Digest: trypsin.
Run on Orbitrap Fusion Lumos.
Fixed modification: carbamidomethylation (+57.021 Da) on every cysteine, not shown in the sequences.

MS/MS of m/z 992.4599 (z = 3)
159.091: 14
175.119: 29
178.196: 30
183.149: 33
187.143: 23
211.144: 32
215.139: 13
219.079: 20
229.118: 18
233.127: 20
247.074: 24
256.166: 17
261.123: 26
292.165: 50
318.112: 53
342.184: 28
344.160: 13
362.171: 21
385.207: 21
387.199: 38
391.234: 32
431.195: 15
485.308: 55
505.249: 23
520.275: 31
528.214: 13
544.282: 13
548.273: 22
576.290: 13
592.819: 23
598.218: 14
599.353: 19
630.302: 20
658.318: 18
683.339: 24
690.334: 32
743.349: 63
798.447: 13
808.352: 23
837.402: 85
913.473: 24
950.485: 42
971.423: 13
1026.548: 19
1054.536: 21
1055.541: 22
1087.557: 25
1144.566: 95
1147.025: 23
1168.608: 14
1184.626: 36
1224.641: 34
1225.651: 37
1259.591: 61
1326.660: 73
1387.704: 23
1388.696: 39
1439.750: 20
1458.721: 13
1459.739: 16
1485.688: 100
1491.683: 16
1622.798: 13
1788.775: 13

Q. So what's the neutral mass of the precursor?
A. Take the m/z, subtract 1.00728, multiply what remains by 3, and you get 2974.358 Da.

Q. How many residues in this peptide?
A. 24 residues.

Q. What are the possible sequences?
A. YKVEYPIMYSTDPEN[+0.9840]GHIFNCIQR (confident)

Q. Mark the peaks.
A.
  1485.688 y(12)
  1144.566 y(9)
  837.402 y(6)
  743.349 y(12) 2+
  1259.591 y(10)
  292.165 b(2)
  950.485 y(7)
  183.149 internal-PI-CO
  391.234 b(3)
  211.144 internal-PI
  690.334 y(5)
  520.275 b(4)
  175.119 y(1)
  342.184 internal-PIM
  261.123 internal-YP
  683.339 b(5)
  505.249 internal-YPIM
  1147.025 y(19) 2+
  233.127 internal-YP-CO
  630.302 y(10) 2+
  229.118 internal-VE
  544.282 y(8) 2+
  576.290 y(4)

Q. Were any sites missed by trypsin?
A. Yes; the enzyme missed 1, after K2.